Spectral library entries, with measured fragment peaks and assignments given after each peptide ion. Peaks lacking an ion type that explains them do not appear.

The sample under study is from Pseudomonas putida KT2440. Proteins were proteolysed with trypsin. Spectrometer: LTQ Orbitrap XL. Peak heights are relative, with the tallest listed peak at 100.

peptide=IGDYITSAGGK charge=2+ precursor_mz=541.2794
86.097 | 100 "imm(L/I)"
129.102 | 2 "y1-H2O+"
136.075 | 8 "imm(Y)"
143.118 | 2 "a2+"
171.112 | 12 "b2+"
261.156 | 3 "y3+"
286.138 | 18 "b3+"
332.192 | 2 "y4+"
419.222 | 6 "y5+"
520.271 | 26 "y6+"
633.353 | 17 "y7+"
796.413 | 7 "y8+"
911.444 | 10 "y9+"
968.464 | 30 "y10+"
Conf.: 99%